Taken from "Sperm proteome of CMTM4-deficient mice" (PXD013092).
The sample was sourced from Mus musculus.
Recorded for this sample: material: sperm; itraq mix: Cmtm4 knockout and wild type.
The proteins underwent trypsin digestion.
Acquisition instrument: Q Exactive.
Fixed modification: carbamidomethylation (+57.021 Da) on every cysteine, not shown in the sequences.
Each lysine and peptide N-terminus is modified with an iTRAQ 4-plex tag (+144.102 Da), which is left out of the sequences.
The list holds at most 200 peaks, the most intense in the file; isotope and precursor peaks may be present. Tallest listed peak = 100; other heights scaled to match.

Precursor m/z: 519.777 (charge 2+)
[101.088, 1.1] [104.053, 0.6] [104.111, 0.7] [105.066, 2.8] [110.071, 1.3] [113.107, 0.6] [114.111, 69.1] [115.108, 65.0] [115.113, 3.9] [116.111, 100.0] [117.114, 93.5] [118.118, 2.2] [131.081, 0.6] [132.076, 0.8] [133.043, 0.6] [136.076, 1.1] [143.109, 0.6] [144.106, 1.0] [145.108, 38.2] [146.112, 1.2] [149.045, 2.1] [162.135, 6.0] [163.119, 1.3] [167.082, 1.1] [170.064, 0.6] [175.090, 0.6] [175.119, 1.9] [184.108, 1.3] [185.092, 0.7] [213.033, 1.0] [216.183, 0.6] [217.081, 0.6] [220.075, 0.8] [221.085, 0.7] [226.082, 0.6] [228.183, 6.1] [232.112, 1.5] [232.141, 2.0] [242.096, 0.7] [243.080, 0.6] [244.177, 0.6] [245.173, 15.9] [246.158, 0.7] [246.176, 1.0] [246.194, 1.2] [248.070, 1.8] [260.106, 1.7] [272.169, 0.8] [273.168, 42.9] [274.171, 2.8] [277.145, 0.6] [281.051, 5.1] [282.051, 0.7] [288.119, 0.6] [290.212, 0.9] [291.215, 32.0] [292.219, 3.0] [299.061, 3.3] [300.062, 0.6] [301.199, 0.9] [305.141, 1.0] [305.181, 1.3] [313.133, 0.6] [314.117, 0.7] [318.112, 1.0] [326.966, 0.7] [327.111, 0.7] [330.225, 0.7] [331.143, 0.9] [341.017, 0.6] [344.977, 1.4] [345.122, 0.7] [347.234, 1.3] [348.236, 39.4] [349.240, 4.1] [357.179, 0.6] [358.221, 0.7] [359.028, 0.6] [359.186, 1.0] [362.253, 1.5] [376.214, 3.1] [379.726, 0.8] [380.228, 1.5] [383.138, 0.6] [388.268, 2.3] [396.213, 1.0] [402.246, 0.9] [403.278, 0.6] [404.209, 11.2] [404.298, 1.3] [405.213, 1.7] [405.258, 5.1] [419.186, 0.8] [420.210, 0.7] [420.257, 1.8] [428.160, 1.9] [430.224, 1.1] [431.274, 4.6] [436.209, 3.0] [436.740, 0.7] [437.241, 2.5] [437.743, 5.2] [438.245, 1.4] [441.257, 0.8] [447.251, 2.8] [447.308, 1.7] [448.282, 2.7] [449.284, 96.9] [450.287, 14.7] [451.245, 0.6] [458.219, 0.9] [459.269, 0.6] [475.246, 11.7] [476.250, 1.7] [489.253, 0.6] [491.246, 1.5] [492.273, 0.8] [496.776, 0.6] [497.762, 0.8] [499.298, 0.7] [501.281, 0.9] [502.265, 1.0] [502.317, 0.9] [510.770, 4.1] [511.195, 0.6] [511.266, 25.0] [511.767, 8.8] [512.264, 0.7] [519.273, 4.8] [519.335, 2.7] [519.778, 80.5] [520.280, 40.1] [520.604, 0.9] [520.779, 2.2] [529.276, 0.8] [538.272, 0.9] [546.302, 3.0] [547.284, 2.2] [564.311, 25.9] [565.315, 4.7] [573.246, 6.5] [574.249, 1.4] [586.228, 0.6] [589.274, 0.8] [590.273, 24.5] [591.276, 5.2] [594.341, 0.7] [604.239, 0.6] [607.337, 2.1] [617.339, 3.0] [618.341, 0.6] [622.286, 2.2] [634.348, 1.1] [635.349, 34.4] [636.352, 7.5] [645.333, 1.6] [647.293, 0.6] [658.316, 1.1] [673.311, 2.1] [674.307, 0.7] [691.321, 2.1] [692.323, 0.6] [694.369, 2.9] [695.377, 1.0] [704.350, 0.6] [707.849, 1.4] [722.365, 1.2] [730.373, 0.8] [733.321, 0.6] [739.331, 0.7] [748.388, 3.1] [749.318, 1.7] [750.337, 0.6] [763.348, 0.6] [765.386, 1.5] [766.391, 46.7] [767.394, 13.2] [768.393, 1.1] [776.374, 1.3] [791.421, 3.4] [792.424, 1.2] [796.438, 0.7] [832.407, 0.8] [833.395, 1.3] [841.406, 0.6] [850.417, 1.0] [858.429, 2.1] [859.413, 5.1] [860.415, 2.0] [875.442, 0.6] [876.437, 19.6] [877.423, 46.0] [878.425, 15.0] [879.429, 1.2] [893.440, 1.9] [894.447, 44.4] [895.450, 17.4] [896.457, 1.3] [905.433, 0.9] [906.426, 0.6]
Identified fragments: 291.22 -> y1 +K, 348.24 -> y2 +G, 449.28 -> y3 +T, 564.31 -> y4 +D, 635.35 -> y5 +A, 766.39 -> y6 +M, 273.17 -> b1 +Q, 404.21 -> b2 +M, 475.25 -> b3 +A, 590.27 -> b4 +D, 691.32 -> b5 +T, 330.23 -> y2-H2O, 431.27 -> y3-H2O, 546.30 -> y4-H2O, 547.28 -> y4-NH3, 617.34 -> y5-H2O, 458.22 -> b3-NH3, 573.25 -> b4-NH3, 673.31 -> b5-H2O, 245.17 -> a1, 376.21 -> a2, 447.25 -> a3, 510.77 -> precursor-H2O^2+, 511.27 -> precursor-NH3^2+, 519.78 -> precursor^2+, 217.08 -> int. DT, 288.12 -> int. ADT, 318.11 -> int. MAD, 104.05 -> immonium M, 145.11 -> intact tag, 114.11 -> tag reporter, 115.11 -> tag reporter, 115.11 -> tag reporter, 116.11 -> tag reporter, 117.11 -> tag reporter, 118.12 -> tag reporter 13C, 146.11 -> intact tag 13C, 246.18 -> a1 13C, 274.17 -> b1 13C, 292.22 -> y1 13C, 349.24 -> y2 13C, 405.21 -> b2 13C, 450.29 -> y3 13C, 476.25 -> b3 13C, 511.77 -> precursor-NH3^2+ 13C, 512.26 -> precursor-NH3^2+ 13C2, 520.28 -> precursor^2+ 13C, 520.78 -> precursor^2+ 13C2, 565.32 -> y4 13C, 574.25 -> b4-NH3 13C, 591.28 -> b4 13C, 618.34 -> y5-H2O 13C, 636.35 -> y5 13C, 692.32 -> b5 13C, 767.39 -> y6 13C, 768.39 -> y6 13C2
Suggested sequence: QMADTGK, 99%
Modifications: only the fixed ones
Elemental formula: C37[13C]6H75N11[15N]2O14S
Theoretical neutral mass: 1037.5419 Da
Backbone bonds with an ion: 6 of 6
Species: Mus musculus
Residues the ladder does not order: none